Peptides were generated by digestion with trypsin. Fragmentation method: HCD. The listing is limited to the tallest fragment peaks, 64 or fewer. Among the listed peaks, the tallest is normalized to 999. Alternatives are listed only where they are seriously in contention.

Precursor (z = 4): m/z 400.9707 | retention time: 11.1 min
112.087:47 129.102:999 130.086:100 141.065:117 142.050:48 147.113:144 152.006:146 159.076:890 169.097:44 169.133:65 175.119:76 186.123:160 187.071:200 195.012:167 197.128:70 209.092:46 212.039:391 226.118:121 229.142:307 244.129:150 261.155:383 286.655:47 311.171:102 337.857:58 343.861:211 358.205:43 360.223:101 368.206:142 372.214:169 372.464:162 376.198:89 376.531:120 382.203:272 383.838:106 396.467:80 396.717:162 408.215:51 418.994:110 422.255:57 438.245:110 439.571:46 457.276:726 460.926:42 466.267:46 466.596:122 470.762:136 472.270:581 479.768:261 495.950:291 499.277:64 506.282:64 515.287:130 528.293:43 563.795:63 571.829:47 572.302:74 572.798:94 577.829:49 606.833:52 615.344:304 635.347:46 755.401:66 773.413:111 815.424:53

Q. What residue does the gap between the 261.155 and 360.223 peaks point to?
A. Difference 99.068, in line with valine (V) (residue mass 99.068).

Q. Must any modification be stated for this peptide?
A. Modifications to report: none.

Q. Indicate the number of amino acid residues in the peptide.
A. Residue count: 15.

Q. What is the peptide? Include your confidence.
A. DAGKSAKKDKDPVNK
ID confidence: firm, 99%

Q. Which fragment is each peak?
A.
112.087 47 ?
129.102 999 y1-H2O
130.086 100 y1-NH3
141.065 117 ?
142.050 48 ?
147.113 144 y1
152.006 146 ?
159.076 890 a2
169.097 44 ?
169.133 65 internal PV-CO
175.119 76 ?
186.123 160 internal GK
187.071 200 b2
195.012 167 ?
197.128 70 internal PV
209.092 46 ?
212.039 391 ?
226.118 121 ?
229.142 307 y4^2
244.129 150 y2-NH3
261.155 383 y2
286.655 47 y5^2
311.171 102 internal PVN
337.857 58 ?
343.861 211 b10^3
358.205 43 ?
360.223 101 y3
368.206 142 ?
372.214 169 y14^4
372.464 162 y14^4+i
376.198 89 ?
376.531 120 ?
382.203 272 b11^3
383.838 106 ?
396.467 80 prec-H2O^4
396.717 162 prec-NH3^4
408.215 51 y7^2
418.994 110 ?
422.255 57 ?
438.245 110 ?
439.571 46 ?
457.276 726 y4
460.926 42 ?
466.267 46 ?
466.596 122 ?
470.762 136 ?
472.270 581 ?
479.768 261 ?
495.950 291 y14^3
499.277 64 ?
506.282 64 b10-H2O^2
515.287 130 b10^2
528.293 43 ?
563.795 63 b11-H2O^2
571.829 47 y10^2
572.302 74 y5
572.798 94 b11^2
577.829 49 ?
606.833 52 y11-NH3^2
615.344 304 y11^2
635.347 46 ?
755.401 66 ?
773.413 111 ?
815.424 53 y7